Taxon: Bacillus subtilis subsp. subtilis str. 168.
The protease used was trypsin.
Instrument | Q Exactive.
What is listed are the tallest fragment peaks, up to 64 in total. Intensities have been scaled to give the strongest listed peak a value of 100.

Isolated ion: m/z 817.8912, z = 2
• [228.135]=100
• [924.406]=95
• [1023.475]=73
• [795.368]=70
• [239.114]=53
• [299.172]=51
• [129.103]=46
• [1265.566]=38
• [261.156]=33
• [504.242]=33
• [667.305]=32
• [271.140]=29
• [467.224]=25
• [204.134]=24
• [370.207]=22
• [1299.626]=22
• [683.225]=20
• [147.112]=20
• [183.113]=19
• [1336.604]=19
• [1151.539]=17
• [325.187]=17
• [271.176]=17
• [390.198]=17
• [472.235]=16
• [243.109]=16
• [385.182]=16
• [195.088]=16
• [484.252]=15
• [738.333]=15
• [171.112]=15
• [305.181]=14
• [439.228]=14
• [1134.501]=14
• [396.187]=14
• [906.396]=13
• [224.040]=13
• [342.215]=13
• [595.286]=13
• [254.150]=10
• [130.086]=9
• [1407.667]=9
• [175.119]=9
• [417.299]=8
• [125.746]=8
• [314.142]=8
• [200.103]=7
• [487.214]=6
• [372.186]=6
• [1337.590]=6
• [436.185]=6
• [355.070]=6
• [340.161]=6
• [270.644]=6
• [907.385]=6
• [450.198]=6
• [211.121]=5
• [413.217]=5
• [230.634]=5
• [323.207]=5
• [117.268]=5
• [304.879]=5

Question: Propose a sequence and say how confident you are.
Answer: GAVAANQVEGAYNEGGK - high

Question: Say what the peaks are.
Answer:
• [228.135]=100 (b(3))
• [924.406]=95 (y(9))
• [1023.475]=73 (y(10))
• [795.368]=70 (y(8))
• [239.114]=53 (none)
• [299.172]=51 (b(4))
• [129.103]=46 (y(1)-H2O)
• [1265.566]=38 (y(12))
• [261.156]=33 (y(3))
• [504.242]=33 (y(5))
• [667.305]=32 (y(6))
• [271.140]=29 (none)
• [467.224]=25 (b(6)-NH3)
• [204.134]=24 (y(2))
• [370.207]=22 (b(5))
• [1299.626]=22 (none)
• [683.225]=20 (none)
• [147.112]=20 (y(1))
• [183.113]=19 (none)
• [1336.604]=19 (y(13))
• [1151.539]=17 (y(11))
• [325.187]=17 (none)
• [271.176]=17 (a(4))
• [390.198]=17 (y(4))
• [472.235]=16 (none)
• [243.109]=16 (int. NQ)
• [385.182]=16 (int. AANQ)
• [195.088]=16 (none)
• [484.252]=15 (b(6))
• [738.333]=15 (none)
• [171.112]=15 (int. AV)
• [305.181]=14 (none)
• [439.228]=14 (none)
• [1134.501]=14 (y(11)-NH3)
• [396.187]=14 (none)
• [906.396]=13 (y(9)-H2O)
• [224.040]=13 (none)
• [342.215]=13 (a(5))
• [595.286]=13 (b(7)-NH3)
• [254.150]=10 (none)
• [130.086]=9 (y(1)-NH3)
• [1407.667]=9 (y(14))
• [175.119]=9 (none)
• [417.299]=8 (none)
• [125.746]=8 (none)
• [314.142]=8 (none)
• [200.103]=7 (none)
• [487.214]=6 (y(5)-NH3)
• [372.186]=6 (y(4)-H2O)
• [1337.590]=6 (none)
• [436.185]=6 (none)
• [355.070]=6 (none)
• [340.161]=6 (none)
• [270.644]=6 (none)
• [907.385]=6 (y(9)-NH3)
• [450.198]=6 (none)
• [211.121]=5 (none)
• [413.217]=5 (int. ANQV)
• [230.634]=5 (none)
• [323.207]=5 (none)
• [117.268]=5 (none)
• [304.879]=5 (none)

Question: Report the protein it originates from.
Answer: Aryl-phospho-beta-D-glucosidase BglH (bglH, P40740), residues 16 to 32.

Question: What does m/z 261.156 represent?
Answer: Assignment for m/z 261.156: y(3), i.e. the last 3 residues (GGK), charge 1+.

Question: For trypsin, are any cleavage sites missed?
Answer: It has none.

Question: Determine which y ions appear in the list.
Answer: y1, y2, y3, y4, y5, y6, y8, y9, y10, y11, y12, y13 and y14.